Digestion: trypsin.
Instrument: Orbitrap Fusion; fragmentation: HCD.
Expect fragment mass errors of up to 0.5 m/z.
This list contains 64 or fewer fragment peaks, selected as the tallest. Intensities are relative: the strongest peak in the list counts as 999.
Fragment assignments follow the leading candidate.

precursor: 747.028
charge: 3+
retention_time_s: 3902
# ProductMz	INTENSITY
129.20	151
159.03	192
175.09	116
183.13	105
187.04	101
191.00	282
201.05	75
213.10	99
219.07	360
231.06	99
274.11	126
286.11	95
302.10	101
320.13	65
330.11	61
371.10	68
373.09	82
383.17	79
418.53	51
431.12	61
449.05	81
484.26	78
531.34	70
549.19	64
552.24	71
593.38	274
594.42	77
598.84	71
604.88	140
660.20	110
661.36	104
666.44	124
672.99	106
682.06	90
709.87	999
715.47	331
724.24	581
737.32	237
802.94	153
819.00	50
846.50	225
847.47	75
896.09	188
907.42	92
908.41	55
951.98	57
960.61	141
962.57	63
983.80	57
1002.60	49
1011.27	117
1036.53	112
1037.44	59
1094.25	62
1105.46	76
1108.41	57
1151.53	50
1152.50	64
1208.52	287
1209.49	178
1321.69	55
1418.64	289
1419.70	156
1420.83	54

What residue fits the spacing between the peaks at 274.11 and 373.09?
Spacing 98.98 -> valine (V), residue mass 99.07.

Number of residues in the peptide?
A total of 20 residues.

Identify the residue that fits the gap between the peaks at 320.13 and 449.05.
A difference of 128.92 is observed; it matches glutamate (E), residue mass 129.04.

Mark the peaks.
* 175.09 = y1+
* 274.11 = y2+
* 373.09 = y3+
* 187.04 = y3++
* 593.38 = y5+
* 907.42 = y7+
* 1036.53 = y8+
* 1151.53 = y9+
* 1208.52 = y10+
* 604.88 = y10++
* 1321.69 = y11+
* 1418.64 = y12+
* 709.87 = y12++
* 802.94 = y14++
* 846.50 = y15++
* 896.09 = y16++
* 960.61 = y17++
* 1011.27 = y18++
* 219.07 = b2+
* 320.13 = b3+
* 449.05 = b4+
* 983.80 = b18++
* 201.05 = b2-H2O+
* 302.10 = b3-H2O+
* 431.12 = b4-H2O+
* 191.00 = a2+
* 159.03 = imm. W
* 594.42 = y5+ iso1
* 908.41 = y7+ iso1
* 1037.44 = y8+ iso1
* 1209.49 = y10+ iso1
* 1419.70 = y12+ iso1

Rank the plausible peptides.
M(ox)ATEVSADPLGDEWKGYVVR (0.99)

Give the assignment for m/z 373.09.
m/z 373.09: y3+, the last 3 residues (VVR), charge 1+.

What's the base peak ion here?
Ion: y12++. m/z: 709.87. Corresponds to the last 12 residues (PLGDEWKGYVVR), charge 2+.